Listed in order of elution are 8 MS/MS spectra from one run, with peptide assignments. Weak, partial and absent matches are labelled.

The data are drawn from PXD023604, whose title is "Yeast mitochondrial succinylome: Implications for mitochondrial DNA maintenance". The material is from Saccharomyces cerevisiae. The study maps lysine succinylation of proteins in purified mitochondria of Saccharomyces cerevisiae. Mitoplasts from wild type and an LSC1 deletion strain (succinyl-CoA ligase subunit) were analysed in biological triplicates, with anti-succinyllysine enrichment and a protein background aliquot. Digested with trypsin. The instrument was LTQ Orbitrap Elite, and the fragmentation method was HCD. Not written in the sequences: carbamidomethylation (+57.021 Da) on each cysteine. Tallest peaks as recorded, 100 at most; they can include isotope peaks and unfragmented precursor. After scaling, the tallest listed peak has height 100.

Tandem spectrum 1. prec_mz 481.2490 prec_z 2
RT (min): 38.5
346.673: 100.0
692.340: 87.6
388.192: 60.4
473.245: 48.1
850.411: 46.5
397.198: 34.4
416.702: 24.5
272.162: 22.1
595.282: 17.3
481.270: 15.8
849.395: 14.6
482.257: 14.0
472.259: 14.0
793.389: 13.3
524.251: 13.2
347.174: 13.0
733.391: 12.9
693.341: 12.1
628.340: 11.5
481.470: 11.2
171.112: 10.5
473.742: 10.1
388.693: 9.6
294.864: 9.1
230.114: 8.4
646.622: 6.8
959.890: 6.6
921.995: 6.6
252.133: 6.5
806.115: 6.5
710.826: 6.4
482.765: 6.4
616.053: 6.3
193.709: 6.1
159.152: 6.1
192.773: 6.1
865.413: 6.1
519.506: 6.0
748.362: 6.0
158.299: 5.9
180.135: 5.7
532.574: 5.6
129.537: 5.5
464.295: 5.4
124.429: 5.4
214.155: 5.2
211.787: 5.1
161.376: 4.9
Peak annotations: none made
Assignment: no peptide assigned
Precursor neutral mass: 960.483 Da

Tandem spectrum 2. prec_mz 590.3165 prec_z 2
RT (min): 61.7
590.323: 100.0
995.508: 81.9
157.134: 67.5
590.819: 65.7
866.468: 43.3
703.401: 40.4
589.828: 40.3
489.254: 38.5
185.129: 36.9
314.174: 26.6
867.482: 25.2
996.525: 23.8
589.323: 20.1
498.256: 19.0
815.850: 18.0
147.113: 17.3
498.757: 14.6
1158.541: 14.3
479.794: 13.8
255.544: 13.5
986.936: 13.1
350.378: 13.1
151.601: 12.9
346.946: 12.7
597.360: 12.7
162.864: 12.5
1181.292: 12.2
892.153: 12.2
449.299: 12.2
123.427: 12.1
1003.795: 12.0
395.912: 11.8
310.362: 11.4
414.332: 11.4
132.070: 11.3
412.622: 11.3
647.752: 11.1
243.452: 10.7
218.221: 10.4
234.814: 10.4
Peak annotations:
147.113 → y1+ +K
703.401 → y6+
866.468 → y7+ +Y
995.508 → y8+ +E
498.256 → y8++
185.129 → b2+ +AI
314.174 → b3+ +E
489.254 → y8-H2O++
157.134 → a2+
498.757 → y8++ M+1
Assignment: AIEYADEKLK - likely
Precursor neutral mass: 1178.618 Da

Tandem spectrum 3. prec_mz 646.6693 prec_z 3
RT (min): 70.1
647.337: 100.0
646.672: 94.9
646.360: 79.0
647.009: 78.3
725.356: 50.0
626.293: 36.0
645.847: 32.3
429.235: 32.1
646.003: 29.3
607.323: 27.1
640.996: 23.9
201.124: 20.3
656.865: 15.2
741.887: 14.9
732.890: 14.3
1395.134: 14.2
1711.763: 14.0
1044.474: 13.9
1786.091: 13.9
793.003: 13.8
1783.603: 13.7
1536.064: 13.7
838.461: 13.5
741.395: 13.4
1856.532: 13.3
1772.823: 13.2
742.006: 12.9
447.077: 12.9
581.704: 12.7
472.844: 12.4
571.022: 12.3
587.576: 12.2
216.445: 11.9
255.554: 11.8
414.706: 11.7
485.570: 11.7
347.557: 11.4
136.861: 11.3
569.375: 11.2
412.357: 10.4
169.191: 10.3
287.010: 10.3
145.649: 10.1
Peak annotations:
626.293 → y5+
725.356 → y6+ +V
741.395 → y13++
607.323 → b10++
656.865 → b11++ +V
732.890 → y13-NH3++
201.124 → a2+
429.235 → a3+
640.996 → prec-NH3+++
646.672 → prec+++
647.009 → prec+++ M+1
Assignment: DIK[+100.0160]KGDKNTIVSSYNR - toss-up; DIKKGDK[+100.0160]NTIVSSYNR - long shot
The doubt is over which residue is modified.
Precursor neutral mass: 1936.986 Da

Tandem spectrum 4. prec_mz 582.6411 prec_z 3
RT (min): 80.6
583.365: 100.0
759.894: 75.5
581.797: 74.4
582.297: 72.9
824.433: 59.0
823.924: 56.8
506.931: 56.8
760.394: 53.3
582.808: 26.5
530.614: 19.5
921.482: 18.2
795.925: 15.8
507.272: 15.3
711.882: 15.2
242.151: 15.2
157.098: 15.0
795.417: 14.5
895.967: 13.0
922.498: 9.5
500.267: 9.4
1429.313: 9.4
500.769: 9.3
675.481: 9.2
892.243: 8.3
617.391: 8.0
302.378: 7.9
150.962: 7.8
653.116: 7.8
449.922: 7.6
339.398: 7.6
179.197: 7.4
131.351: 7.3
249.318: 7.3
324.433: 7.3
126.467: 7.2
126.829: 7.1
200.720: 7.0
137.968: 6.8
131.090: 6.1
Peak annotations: none made
Assignment: no confident match
Precursor neutral mass: 1744.901 Da

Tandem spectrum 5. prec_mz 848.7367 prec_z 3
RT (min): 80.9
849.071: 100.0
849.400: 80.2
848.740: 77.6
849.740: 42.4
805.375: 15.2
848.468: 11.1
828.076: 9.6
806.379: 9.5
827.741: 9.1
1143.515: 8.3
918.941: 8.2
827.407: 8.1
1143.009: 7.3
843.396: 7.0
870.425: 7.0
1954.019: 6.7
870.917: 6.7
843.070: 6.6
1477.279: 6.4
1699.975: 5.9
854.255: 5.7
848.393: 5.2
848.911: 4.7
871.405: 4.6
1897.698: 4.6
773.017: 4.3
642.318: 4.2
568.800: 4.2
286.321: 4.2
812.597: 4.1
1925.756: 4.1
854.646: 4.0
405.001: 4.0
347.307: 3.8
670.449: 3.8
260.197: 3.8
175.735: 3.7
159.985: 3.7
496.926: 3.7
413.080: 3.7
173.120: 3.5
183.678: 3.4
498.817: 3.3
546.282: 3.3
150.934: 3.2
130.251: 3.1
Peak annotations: none made
Assignment: no reliable match
Precursor neutral mass: 2543.188 Da

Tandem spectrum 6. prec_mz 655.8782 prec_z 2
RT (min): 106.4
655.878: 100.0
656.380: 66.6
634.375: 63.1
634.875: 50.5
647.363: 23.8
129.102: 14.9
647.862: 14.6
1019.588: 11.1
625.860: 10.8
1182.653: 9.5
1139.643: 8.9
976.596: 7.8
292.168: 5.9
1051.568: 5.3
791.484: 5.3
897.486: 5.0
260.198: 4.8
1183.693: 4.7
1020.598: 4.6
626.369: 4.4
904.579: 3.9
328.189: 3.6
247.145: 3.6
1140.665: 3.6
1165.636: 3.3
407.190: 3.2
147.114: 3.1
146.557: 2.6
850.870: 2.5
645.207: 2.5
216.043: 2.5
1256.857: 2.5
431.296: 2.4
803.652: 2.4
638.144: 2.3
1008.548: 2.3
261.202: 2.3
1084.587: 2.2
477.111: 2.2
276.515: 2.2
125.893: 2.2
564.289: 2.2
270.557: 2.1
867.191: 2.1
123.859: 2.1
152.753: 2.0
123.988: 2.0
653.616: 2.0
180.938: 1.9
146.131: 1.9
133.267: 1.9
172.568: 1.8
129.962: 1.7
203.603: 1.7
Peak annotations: none made
Assignment: not identified
Precursor neutral mass: 1309.742 Da

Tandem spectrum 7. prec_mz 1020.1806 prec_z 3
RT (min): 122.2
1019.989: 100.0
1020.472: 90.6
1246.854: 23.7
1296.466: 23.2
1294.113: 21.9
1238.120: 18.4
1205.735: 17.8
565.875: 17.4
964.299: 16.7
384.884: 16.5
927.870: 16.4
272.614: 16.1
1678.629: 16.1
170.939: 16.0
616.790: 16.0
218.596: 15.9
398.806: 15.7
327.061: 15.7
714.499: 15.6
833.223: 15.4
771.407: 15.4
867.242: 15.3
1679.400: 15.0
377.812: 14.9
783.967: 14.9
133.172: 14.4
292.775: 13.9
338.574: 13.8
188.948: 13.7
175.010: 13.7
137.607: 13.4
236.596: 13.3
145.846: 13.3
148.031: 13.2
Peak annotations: none made
Assignment: unknown
Precursor neutral mass: 3057.520 Da

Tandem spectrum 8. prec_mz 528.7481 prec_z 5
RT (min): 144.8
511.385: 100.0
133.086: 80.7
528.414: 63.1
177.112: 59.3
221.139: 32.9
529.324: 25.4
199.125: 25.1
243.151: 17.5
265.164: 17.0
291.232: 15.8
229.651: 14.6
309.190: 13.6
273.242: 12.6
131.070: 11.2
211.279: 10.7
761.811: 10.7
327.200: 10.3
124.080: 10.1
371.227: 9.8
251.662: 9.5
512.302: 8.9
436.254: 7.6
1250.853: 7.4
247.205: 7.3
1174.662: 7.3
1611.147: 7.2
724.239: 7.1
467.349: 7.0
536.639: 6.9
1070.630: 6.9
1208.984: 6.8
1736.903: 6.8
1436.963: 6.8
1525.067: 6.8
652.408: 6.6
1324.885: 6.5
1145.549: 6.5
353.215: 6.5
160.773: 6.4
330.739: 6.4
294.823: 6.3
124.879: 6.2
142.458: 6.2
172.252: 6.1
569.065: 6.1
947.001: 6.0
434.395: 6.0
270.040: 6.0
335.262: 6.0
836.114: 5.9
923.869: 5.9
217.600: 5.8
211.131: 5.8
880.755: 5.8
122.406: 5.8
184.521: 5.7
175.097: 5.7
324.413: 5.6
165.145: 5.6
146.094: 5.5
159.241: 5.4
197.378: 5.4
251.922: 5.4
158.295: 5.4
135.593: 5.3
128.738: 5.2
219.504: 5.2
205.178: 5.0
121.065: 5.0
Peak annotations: none made
Assignment: not identified
Precursor neutral mass: 2638.704 Da